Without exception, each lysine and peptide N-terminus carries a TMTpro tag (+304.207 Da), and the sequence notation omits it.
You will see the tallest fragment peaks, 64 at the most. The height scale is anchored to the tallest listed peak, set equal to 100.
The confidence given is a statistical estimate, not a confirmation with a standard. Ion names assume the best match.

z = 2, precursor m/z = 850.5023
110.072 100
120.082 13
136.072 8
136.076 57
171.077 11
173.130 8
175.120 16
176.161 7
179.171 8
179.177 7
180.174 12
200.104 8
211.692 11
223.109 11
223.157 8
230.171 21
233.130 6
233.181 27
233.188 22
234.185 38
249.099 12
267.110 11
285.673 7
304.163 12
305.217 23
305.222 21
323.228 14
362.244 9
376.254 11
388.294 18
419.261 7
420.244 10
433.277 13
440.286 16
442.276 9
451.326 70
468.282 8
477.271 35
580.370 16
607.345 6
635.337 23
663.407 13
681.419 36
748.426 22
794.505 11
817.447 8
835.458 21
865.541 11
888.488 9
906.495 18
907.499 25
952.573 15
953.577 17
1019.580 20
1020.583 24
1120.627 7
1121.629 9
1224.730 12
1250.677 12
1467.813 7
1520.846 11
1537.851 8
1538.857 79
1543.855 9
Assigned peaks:
305.22 → cleaved tag
362.24 → b1
433.28 → y5^2
451.33 → y1
468.28 → y6-NH3^2
477.27 → b2
580.37 → y2
607.35 → a4
635.34 → b4
663.41 → y3-H2O
681.42 → y3
748.43 → b5
794.51 → y4
817.45 → b6-H2O
835.46 → b6
865.54 → y5
888.49 → b7-H2O
906.50 → b7
952.57 → y6
953.58 → y6 13C
1019.58 → b8
1020.58 → b8 13C
1120.63 → b9
1121.63 → b9 13C
Candidates, best first:
1. GDGTISAITEK | very strong
Modified residues: only the fixed ones | Cleavages seen: 9 of 10 | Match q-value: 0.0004 | Protein match: Sodium- and chloride-dependent GABA transporter 3 (Slc6a11, P31650) | Residues: 613-623 | Protein's organism: Mus musculus | Measured neutral mass: 1698.990 Da | Residues the ladder does not order: G3-T4

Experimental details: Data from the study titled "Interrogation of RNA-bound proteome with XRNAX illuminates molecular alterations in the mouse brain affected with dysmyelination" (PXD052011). Source organism: Mus musculus. Conditions of this sample: material: whole brain. The protease used was trypsin. Peptides were fragmented with HCD and the spectra were recorded on Q Exactive HF-X.